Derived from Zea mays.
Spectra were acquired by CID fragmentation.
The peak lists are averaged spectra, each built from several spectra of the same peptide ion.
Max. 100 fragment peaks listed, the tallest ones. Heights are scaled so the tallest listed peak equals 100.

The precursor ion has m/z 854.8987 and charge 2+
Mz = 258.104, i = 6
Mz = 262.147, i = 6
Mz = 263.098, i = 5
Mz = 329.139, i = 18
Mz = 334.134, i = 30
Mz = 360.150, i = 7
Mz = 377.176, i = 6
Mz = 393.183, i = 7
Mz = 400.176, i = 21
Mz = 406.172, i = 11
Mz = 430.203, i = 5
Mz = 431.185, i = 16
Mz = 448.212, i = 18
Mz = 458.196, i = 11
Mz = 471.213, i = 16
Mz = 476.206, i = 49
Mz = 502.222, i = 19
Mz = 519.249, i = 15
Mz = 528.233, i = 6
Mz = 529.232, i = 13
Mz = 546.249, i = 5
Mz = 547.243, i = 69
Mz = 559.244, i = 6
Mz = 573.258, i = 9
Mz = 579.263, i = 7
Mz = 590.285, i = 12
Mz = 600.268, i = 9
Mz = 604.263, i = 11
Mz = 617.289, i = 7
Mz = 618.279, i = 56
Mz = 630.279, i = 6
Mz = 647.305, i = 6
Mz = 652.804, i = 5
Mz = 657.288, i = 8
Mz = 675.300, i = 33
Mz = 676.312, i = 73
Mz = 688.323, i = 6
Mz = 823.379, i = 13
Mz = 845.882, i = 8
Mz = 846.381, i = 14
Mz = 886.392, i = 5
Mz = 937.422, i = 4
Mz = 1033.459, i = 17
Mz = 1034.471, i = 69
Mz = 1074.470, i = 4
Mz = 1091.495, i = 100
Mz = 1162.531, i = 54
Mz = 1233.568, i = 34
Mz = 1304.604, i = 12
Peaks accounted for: 262.147 -> y2 +SR, 393.183 -> y3 +M, 579.263 -> y4 +W, 676.312 -> y5 +P, 823.379 -> y6 +F, 937.422 -> y7 +N, 1034.471 -> y8 +P, 1091.495 -> y9 +G, 546.249 -> y9^2, 1162.531 -> y10 +A, 1233.568 -> y11 +A, 617.289 -> y11^2, 1304.604 -> y12 +A, 652.804 -> y12^2, 688.323 -> y13^2 +A, 334.134 -> b3 +AFD, 476.206 -> b5 +AA, 547.243 -> b6 +A, 618.279 -> b7 +A, 675.300 -> b8 +G, 886.392 -> b10 +PN, 1033.459 -> b11 +F, 1074.470 -> y9-NH3, 573.258 -> y10-NH3^2, 458.196 -> b5-H2O, 529.232 -> b6-H2O, 600.268 -> b7-H2O, 657.288 -> b8-H2O, 448.212 -> a5, 519.249 -> a6, 590.285 -> a7, 647.305 -> a8, 845.882 -> p-H2O^2, 846.381 -> p-NH3^2, 258.104 -> internal DAA, 263.098 -> internal FD, 329.139 -> internal DAAA
Shortlist:
1) AFDAAAAGPNFPWMSR: 99%
Calculated monoisotopic mass: 1707.7828 Da
Residues whose order the peaks leave open: A1-D3, S15-R16